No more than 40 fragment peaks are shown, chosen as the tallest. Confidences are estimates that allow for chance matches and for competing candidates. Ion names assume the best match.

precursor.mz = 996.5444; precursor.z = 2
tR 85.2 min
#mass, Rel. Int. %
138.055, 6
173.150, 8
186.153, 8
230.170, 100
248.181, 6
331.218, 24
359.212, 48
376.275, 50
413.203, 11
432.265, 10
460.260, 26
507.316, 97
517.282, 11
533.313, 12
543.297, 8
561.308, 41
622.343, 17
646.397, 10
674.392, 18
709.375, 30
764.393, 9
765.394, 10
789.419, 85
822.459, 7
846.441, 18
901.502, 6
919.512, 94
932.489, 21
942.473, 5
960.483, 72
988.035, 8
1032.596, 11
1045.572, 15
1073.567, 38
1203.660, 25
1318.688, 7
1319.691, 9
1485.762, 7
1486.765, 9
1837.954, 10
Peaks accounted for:
230.17: whole tag
507.32: y2
919.51: y6
789.42: b5
960.48: b7
376.28: y1
359.21: b1
561.31: b3
1073.57: b8
709.38: y4
460.26: b2
1203.66: y9
331.22: a1
932.49: a7
674.39: b4
846.44: b6
622.34: y3
1045.57: a8
533.31: a3
1032.60: y7
413.20: internal PLSD
646.40: a4
432.27: a2
1486.77: b12 13C
1319.69: y10 13C
543.30: b3-H2O
988.04: precursor-NH3++
822.46: y5
1318.69: y10
1485.76: b12
901.50: y6-H2O
942.47: b7-H2O
Sequence: [TMT6plex]-ETTLDGNLPLSDMK[TMT6plex] (confidence 0.99)
Bond coverage: 13 of 13 | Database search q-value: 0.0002

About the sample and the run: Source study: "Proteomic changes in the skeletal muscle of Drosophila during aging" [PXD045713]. Sample species: Drosophila melanogaster. The sample: run type: fraction series; strain: w1118; material: thorax (skeletal muscle), male; mixed conditions: age 1 week and 8 weeks; fraction: 12. Protein cleavage by trypsin. Which instrument and fragmentation? Orbitrap Fusion and HCD.